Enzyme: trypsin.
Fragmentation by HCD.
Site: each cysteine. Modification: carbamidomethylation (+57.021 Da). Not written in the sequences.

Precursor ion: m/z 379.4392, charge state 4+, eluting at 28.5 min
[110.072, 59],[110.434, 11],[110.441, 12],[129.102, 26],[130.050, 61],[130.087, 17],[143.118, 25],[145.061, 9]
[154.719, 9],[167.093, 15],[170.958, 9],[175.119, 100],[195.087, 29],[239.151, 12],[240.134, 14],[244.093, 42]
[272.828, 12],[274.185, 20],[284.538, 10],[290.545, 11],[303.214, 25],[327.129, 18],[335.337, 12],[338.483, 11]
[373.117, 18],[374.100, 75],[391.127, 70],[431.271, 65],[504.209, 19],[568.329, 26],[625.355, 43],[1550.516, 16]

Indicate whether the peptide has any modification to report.
Affirmative: oxidation on M3.

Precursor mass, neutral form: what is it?
Mass (neutral) 1513.728 Da, computed as (m/z − 1.00728) × 4.

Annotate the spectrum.
ion	m/z
y1	175.12
y2	303.21
y3	431.27
y4	568.33
y5	625.36
b2	244.09
b3	391.13
b4	504.21
b3-CH4SO	327.13
b3-H2O	373.12
b3-NH3	374.10
int(SG)	145.06
int(GH-CO)	167.09
int(GH)	195.09
H immonium	110.07

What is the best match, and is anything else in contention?
QDM(+15.99)LESGLGHQKR
Chance of being right: 99%

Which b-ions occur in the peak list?
b2, b3 and b4.

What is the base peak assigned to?
The peak at m/z 175.119 is y1: the last residue (R), charge 1+.